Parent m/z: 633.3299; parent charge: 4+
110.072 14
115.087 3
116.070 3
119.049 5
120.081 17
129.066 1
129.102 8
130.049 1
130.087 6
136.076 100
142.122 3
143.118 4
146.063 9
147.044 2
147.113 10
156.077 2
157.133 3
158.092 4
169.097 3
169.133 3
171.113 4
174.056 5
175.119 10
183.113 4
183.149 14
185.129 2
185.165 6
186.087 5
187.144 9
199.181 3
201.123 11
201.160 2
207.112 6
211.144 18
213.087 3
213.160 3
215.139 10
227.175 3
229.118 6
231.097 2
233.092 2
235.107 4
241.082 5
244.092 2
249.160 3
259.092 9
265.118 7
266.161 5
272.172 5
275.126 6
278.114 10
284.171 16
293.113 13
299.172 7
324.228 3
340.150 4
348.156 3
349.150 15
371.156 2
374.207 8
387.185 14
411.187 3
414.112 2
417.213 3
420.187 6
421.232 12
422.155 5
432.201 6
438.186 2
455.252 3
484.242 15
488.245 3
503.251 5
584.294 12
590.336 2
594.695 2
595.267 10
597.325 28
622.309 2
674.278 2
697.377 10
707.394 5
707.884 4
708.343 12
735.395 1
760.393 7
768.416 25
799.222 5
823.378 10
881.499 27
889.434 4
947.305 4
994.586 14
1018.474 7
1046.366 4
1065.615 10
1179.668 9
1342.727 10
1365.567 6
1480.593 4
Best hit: LTGDPLYEEVAYNALLALYHHK, near certain
PTMs: none
Molecular formula: C118H176N28O34
Calculated monoisotopic mass: 2529.2904 Da
Precursor mass error: +0.0 ppm
Bond coverage: 19 of 21
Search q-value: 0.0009
Precursor neutral mass: 2529.290 Da
Residues the ladder does not order: L1-T2, G3-D4
Labelled peaks:
147.113 y1
284.171 y2
421.232 y3
584.294 y4
697.377 y5
768.416 y6
881.499 y7
994.586 y8
1065.615 y9
1179.668 y10
590.336 y10^2+
1342.727 y11
707.394 y12^2+
215.139 b2
387.185 b4
484.242 b5
597.325 b6
760.393 b7
889.434 b8
1018.474 b9
129.102 y1-H2O
130.087 y1-NH3
266.161 y2-H2O
187.144 a2
143.118 int VA-CO
157.133 int AL-CO
158.092 int NA-CO
171.113 int VA
183.149 int PL-CO
185.129 int AL
186.087 int NA
199.181 int LL-CO
201.123 int EV-CO
207.112 int AY-CO
211.144 int PL
213.087 int DP
227.175 int LL
229.118 int EV
231.097 int EE-CO
235.107 int AY
241.082 int EE-H2O
259.092 int EE
265.118 int YE-CO
275.126 int HH
278.114 int YN
293.113 int YE
299.172 int NAL
349.150 int AYN
371.156 int TGDP
374.207 int PLY
420.187 int AYNA
422.155 int YEE
438.186 int YHH
503.251 int PLYE
110.072 H immonium
136.076 Y immonium

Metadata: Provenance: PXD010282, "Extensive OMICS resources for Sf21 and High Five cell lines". The study covers Spodoptera frugiperda and Trichoplusia ni. Peptides were generated by digestion with trypsin. These are deconvoluted peaks, so an ion of higher charge, the precursor included, can appear at its 1+ m/z.